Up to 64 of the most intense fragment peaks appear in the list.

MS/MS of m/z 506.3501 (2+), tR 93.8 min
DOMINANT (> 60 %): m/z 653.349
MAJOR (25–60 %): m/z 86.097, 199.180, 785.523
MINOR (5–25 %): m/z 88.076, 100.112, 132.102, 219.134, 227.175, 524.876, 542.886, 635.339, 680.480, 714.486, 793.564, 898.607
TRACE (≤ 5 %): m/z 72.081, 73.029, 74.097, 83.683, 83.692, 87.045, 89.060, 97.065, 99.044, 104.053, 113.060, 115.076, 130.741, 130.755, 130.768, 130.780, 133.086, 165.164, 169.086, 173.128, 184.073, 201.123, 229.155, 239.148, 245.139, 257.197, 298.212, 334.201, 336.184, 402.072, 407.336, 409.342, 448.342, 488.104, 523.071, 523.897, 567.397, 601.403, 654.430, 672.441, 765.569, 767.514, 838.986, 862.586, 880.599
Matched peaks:
132.102 y1
601.403 y5
714.486 y6
785.523 y7
898.607 y8
227.175 b2
298.212 b3
567.397 b5
654.430 b6
767.514 b7
880.599 b8
862.586 b8-H2O
199.180 a2
173.128 int. SI-CO
201.123 int. SI
86.097 imm(L/I)
Possible identities: {"ILAIRSILL": "70%", "ILRAILLSL": "20%", "LILAIRSIL": "5%"}
Measured neutral mass: 1010.686 Da

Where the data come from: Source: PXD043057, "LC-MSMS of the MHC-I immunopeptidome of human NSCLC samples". Organism(s): Homo sapiens. Keep in mind that nobody digested this sample with a protease before measuring it. The instrument was orbitrap.